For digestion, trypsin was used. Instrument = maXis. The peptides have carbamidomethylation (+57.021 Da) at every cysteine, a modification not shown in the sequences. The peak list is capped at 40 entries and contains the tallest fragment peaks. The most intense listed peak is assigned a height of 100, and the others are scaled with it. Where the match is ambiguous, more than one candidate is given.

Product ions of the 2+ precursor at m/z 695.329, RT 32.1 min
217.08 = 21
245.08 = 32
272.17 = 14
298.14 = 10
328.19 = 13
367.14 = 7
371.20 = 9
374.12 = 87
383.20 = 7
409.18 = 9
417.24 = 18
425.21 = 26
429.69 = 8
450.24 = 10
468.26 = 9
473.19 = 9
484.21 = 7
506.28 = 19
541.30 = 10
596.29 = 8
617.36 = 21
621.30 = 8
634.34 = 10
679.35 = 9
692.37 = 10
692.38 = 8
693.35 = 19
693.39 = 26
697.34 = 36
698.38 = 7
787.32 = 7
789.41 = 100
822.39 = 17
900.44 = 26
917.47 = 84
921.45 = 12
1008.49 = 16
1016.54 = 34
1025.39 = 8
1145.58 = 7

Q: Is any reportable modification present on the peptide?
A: No modifications to list.

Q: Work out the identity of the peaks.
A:
217.08 → a2
245.08 → b2
374.12 → b3
417.24 → y3
450.24 → y8-H2O²⁺
473.19 → b4
617.36 → y5
789.41 → y7
900.44 → y8-NH3
917.47 → y8
1016.54 → y9
1145.58 → y10

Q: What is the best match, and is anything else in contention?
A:
1. DEEVQGDTVIER 99%

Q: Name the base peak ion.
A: m/z 789.41 is identified as y7, representing the last 7 residues (GDTVIER), charge 1+.

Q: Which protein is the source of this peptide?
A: Polynucleotide adenylyltransferase family protein (At1g22660, A0A1P8AU61), residues 158 to 169; number of other genes with the same peptide: 5.

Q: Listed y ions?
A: y3, y5, y7, y8, y9 and y10.

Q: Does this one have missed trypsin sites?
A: The peptide contains none.